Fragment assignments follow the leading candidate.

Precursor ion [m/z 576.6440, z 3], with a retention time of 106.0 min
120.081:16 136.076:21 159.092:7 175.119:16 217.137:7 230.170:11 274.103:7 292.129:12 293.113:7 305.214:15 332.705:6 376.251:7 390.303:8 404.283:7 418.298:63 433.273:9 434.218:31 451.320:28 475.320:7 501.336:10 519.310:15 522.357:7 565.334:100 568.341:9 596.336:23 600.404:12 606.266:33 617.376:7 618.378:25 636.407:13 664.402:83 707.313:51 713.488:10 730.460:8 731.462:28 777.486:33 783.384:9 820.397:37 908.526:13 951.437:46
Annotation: 175.12: y1 +R, 434.22: y3 +MQ, 606.27: y5 +GD, 707.31: y6 +T, 820.40: y7 +L, 951.44: y8 +M, 418.30: b1 +(tmtpro)-I, 565.33: b2 +M(ox), 664.40: b3 +V, 777.49: b4 +L, 908.53: b5 +M, 501.34: b2-CH4SO, 600.40: b3-CH4SO, 713.49: b4-CH4SO, 390.30: a1, 636.41: a3, 274.10: TGD internal, 305.21: cleaved tag
First choice: (tmtpro)-IM(ox)VLMLTGDMQR
How sure: 0.99
Theoretical neutral mass: 1726.9105 Da
Precursor mass error: -0.2 ppm
Explained intensity: 68%
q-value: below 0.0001
From protein: Collagen alpha-3(VI) chain (Col6a3, E9PWQ3)
Position in protein: 2735-2746
Precursor neutral mass: 1726.910 Da

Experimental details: The sample originates from Mus musculus. Experimental condition: material: chondrocytes; extract: total protein (unenriched); fraction: 06. The peptides result from digestion with trypsin. Acquisition was done on Orbitrap Fusion Lumos.